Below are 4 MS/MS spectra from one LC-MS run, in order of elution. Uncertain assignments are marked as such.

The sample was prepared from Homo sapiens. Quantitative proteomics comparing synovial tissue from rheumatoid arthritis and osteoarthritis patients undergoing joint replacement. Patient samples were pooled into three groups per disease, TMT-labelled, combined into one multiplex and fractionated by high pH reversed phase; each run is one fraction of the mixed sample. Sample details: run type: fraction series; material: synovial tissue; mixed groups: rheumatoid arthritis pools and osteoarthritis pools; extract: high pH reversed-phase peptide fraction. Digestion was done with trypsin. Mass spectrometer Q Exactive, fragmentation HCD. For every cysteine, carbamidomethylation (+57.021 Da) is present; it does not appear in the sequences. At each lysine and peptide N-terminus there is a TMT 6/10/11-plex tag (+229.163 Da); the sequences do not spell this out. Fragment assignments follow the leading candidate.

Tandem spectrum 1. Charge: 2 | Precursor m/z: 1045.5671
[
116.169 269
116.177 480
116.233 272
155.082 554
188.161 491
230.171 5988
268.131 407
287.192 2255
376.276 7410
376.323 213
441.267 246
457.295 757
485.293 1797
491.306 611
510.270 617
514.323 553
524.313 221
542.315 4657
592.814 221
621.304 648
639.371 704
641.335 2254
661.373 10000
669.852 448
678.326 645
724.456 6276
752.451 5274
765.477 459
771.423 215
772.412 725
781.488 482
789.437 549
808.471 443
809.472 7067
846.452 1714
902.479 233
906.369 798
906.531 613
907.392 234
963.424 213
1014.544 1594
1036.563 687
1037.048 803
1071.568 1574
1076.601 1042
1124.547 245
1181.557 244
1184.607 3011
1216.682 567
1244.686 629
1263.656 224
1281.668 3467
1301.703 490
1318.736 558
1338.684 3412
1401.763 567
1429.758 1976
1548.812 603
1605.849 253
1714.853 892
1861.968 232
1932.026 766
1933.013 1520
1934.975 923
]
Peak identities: y1+ +K 376.276; y2+ +D 491.306; y4+ +P(+15.99)G 661.373; y5+ +Q 789.437; y6+ +G 846.452; y8+ +PA 1014.544; y9+ +G 1071.568; y10+ +P(+15.99) 1184.607; y10++ 592.814; y11+ +P 1281.668; y11++ 641.335; y12+ +G 1338.684; y12++ 669.852; y14+ +PI 1548.812; y15+ +G 1605.849; y17++ +PT 902.479; b1+ +G 287.192; b3+ +PT 485.293; b4+ +G 542.315; b5+ +P 639.371; b6+ +I 752.451; b7+ +G 809.472; b8+ +P 906.531; b10+ +P(+15.99)G 1076.601; b12+ +PA 1244.686; b13+ +G 1301.703; b14+ +Q 1429.758; b17+ +P(+15.99)GD 1714.853; y5-H2O+ 771.423; y5-NH3+ 772.412; y11-H2O+ 1263.656; b4-H2O+ 524.313; a3+ 457.295; a4+ 514.323; a6+ 724.456; a14+ 1401.763; precursor-H2O++ 1036.563; precursor-NH3++ 1037.048; internal-GP 155.082; internal-GPP(+15.99) 268.131; intact tag 230.171
Top hit: GPTGPIGPP(+15.99)GPAGQP(+15.99)GDK (confidence 0.75)

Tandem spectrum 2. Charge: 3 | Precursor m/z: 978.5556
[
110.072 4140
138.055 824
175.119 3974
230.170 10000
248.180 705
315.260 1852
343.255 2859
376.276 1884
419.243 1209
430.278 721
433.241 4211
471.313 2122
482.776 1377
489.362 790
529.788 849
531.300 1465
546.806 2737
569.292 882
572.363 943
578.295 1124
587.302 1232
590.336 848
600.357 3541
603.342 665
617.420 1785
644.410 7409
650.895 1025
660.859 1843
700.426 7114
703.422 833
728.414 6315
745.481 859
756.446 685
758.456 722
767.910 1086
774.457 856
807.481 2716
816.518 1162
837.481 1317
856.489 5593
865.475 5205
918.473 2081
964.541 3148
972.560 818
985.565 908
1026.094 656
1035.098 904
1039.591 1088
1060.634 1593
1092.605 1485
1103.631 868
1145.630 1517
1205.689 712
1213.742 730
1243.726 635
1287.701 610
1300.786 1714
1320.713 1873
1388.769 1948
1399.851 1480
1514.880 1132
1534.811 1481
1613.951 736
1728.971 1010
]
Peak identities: y1+ +R 175.119; y4+ +AAL 430.278; y6+ +LT 644.410; y8+ +PD 856.489; y9+ +K 1213.742; y10+ +S 1300.786; y10++ 650.895; y11+ +V 1399.851; y11++ 700.426; y12+ +D 1514.880; y13+ +V 1613.951; y13++ 807.481; y14+ +D 1728.971; y16++ +QI 985.565; y17++ +V 1035.098; y18++ +H 1103.631; b1+ +I 343.255; b2+ +Q 471.313; b3+ +E 600.357; b4+ +Q 728.414; b5+ +H 865.475; b5++ 433.241; b6+ +V 964.541; b6++ 482.776; b7+ +Q 1092.605; b7++ 546.806; b8+ +I 1205.689; b8++ 603.342; b9+ +D 1320.713; b9++ 660.859; b11+ +VD 1534.811; b11++ 767.910; b14++ +VSK 1039.591; b16++ +PD 1145.630; y17-H2O++ 1026.094; y21-NH3++ 1287.701; a1+ 315.260; a3+ 572.363; a5+ 837.481; precursor-H2O+++ 972.560; internal-PDLTAA 569.292; H immonium 110.072; intact tag 230.170
Top hit: IQEQHVQIDVDVSKPDLTAALR (confidence 0.99)
Precursor error: +2.1 ppm
Intensity explained: 81%

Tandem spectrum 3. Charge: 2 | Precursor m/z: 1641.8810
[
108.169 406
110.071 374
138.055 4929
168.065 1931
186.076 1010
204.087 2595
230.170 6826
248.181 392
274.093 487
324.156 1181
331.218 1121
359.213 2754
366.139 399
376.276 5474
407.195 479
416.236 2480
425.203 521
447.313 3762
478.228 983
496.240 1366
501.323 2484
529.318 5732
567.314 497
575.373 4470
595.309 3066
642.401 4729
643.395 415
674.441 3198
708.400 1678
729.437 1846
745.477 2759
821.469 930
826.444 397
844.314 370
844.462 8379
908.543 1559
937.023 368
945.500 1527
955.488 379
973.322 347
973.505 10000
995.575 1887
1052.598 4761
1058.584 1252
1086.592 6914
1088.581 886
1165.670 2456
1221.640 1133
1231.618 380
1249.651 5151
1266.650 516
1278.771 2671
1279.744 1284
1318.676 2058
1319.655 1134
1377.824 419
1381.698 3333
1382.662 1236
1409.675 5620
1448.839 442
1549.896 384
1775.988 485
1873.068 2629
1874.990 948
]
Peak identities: y1+ +K 376.276; y2+ +A 447.313; y3+ +Q 575.373; y4+ +V 674.441; y5+ +A 745.477; y6+ +Y 908.543; y7+ +S 995.575; y8+ +G 1052.598; y9+ +L 1165.670; y10+ +L 1278.771; y11+ +V 1377.824; y13+ +TA 1549.896; y15+ +PE 1775.988; y16+ +P 1873.068; y16++ 937.023; b1+ +E 359.213; b2+ +G 416.236; b3+ +I 529.318; b4+ +L 642.401; b5+ +S 729.437; b6+ +D 844.462; b7+ +E 973.505; b8+ +I 1086.592; b9+ +Y 1249.651; b10+ +C 1409.675; b6-H2O+ 826.444; b7-H2O+ 955.488; a1+ 331.218; a3+ 501.323; internal-PPE 324.156; internal-PPET 425.203; internal-PPETA 496.240; internal-PPETAV 595.309; intact tag 230.170
Top hit: EGILSDEIYCPPETAVLLGSYAVQAK isolated at M+1 (confidence 0.99)
Intensity explained: 76%

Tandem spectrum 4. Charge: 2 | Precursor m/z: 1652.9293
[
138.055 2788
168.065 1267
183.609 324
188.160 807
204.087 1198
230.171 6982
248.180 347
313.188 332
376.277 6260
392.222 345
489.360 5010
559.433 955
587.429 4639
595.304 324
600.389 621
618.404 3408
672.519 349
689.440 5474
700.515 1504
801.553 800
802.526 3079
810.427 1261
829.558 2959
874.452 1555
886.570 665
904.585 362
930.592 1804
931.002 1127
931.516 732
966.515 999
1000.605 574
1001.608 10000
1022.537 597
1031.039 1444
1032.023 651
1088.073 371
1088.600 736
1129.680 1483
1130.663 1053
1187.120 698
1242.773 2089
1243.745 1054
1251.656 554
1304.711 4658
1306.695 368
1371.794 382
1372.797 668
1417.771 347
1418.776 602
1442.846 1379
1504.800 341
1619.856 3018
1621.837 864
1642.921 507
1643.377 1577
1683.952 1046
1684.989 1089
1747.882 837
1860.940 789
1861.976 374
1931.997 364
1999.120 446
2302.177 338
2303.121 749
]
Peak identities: y1+ +K 376.277; y2+ +L 489.360; y3+ +E 618.404; y4+ +A 689.440; y5+ +I 802.526; y6+ +Q 930.592; y8+ +QA 1129.680; y9+ +L 1242.773; y10+ +E 1371.794; y11+ +A 1442.846; y13+ +QI 1683.952; y16+ +LSD 1999.120; b1+ +K 587.429; b2+ +L 700.515; b3+ +E 829.558; b4+ +G 886.570; b5+ +D 1001.608; b8+ +STD 1304.711; b9+ +L 1417.771; b10+ +S 1504.800; b11+ +D 1619.856; b12+ +Q 1747.882; b12++ 874.452; b13++ +I 931.002; b14+ +A 1931.997; b14++ 966.515; b15++ +E 1031.039; b17+ +LQ 2302.177; b18++ +A 1187.120; y3-H2O+ 600.389; b15-NH3++ 1022.537; a1+ 559.433; a2+ 672.519; a3+ 801.553; precursor-H2O++ 1642.921; precursor-NH3++ 1643.377; internal-QIA 313.188; intact tag 230.171; y10+ iso1 1372.797; b9+ iso1 1418.776
Top hit: KLEGDSTDLSDQIAELQAQIAELK isolated at M+2 (confidence 0.99)
Intensity explained: 81%